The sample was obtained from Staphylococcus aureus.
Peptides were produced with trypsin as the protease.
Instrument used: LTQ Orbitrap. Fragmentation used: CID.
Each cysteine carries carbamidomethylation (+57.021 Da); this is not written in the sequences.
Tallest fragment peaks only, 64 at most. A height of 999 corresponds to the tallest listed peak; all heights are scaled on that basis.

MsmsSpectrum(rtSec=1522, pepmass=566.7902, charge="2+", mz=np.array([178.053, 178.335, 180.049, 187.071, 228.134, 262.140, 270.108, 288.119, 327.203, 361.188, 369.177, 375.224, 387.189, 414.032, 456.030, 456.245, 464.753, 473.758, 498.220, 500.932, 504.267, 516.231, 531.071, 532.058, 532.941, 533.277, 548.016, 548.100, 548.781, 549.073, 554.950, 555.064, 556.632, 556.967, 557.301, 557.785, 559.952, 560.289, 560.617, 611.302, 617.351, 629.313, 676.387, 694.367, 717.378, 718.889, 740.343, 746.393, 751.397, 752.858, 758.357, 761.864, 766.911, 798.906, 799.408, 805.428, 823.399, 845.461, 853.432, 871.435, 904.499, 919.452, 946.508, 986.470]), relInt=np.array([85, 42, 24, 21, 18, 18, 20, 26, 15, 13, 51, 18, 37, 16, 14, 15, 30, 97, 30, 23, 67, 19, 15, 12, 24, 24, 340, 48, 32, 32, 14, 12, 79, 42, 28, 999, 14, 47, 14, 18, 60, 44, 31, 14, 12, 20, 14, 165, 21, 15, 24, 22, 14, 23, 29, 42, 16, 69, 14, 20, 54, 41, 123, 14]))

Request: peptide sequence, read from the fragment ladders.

In neutral form, the 2+ precursor at m/z 566.7902 has a mass of 1131.566 Da.

y series read C-terminus first; origin at water plus a proton (19.018):
y2 262.140: +243.122 = a gap consistent with D + K, or R + S
y3 375.224: +113.084 = L/I
y4 504.267: +129.043 = E
y5 617.351: +113.084 = L/I
y6 746.393: +129.042 = E
y7 845.461: +99.068 = V
y8 946.508: +101.047 = T
What is left from the last y ion to MH+: 186.07 = a gap consistent with W, or A + D, or E + G

With a proton (1.007) as the starting point, the b ladder from the N-terminus reads:
b(n) 187.071: +186.064 = a gap consistent with W, or A + D, or E + G
b(n) 288.119: +101.048 = T
b(n) 387.189: +99.070 = V
b(n) 516.231: +129.042 = E
b(n) 629.313: +113.082 = L/I
b(n) 758.357: +129.044 = E
b(n) 871.435: +113.078 = L/I
b(n) 986.470: +115.035 = D
The gap from the last b ion to the whole peptide (MH+, less water) is 128.09, which corresponds to K

What the steps support is {186.064}TVELELDK; they leave the rest open. I and L are not distinguished.

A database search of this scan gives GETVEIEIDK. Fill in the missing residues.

Gap 186.064 -> GE (186.064)
Calculated mass 1131.566 Da; observed 1131.566 Da.

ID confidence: very strong, 99%
Ion assignments:
y2 262.14
y3 375.22
y4 504.27
y5 617.35
y6 746.39
y7 845.46
y8 946.51
y8++ 473.76
b2 187.07
b3 288.12
b4 387.19
b5 516.23
b6 629.31
b7 758.36
b8 871.44
b9 986.47
y8-H2O++ 464.75
b3-H2O 270.11
b4-H2O 369.18
b5-H2O 498.22
b6-H2O 611.30
b7-H2O 740.34
b8-H2O 853.43
p-H2O++ 557.79